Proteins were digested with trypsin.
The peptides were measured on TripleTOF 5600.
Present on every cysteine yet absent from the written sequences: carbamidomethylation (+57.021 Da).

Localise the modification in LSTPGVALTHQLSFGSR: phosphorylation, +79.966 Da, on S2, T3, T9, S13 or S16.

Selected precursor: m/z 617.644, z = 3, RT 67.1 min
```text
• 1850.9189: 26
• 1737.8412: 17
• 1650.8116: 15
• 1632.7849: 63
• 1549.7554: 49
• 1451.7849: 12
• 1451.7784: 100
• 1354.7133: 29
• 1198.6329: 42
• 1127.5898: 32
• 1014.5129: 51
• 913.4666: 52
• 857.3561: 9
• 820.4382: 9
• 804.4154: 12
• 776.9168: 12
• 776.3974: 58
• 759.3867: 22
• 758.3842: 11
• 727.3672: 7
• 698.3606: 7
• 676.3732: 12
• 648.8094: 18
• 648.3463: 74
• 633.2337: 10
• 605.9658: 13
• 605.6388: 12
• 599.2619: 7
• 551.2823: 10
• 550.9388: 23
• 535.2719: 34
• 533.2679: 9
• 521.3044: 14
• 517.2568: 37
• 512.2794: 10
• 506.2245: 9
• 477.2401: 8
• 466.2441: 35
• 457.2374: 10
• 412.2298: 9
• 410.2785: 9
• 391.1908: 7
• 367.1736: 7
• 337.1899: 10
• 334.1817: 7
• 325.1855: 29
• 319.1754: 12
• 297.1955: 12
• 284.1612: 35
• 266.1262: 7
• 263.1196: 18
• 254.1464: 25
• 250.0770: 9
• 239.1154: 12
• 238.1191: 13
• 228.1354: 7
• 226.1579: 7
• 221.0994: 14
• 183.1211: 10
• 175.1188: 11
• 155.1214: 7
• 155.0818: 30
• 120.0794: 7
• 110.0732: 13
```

LSTPGVALTHQLS(+79.97)FGSR, modified at S13. The site that agrees with y3 at 319.1754 and y4 at 466.2441 is S13 and not S16. When tested against y8++ at 506.2245 and y5 at 633.2337, the placement at S13 holds and the placement at T9 does not. Checked against y5 at 633.2337, y11++ at 648.8094 and y14 at 1549.7554: S13 fits, no fit for T3.

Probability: 99%
Explained peaks: 175.1188 (y1), 319.1754 (y3), 466.2441 (y4), 633.2337 (y5), 506.2245 (y8++), 648.8094 (y11++), 1549.7554 (y14), 517.2568 (y14+++), 1650.8116 (y15), 550.9388 (y15+++), 1737.8412 (y16), 535.2719 (y5-H3PO4), 648.3463 (y6-H3PO4), 776.3974 (y7-H3PO4), 857.3561 (y7-NH3), 913.4666 (y8-H3PO4), 457.2374 (y8-H3PO4++), 1014.5129 (y9-H3PO4), 1127.5898 (y10-H3PO4), 1198.6329 (y11-H3PO4), 1354.7133 (y13-H3PO4), 1451.7784 (y14-H3PO4), 1632.7849 (y15-H2O), 776.9168 (y15-H3PO4++), 820.4382 (y16-H3PO4++), 284.1612 (b3-H2O), 1850.9189 (prec), 155.0818 (internal-PG), 228.1354 (internal-GVA), 239.1154 (internal-TH), 266.1262 (internal-HQ), 325.1855 (internal-PGVA), 367.1736 (internal-THQ), 110.0732 (imm H), 120.0794 (imm F)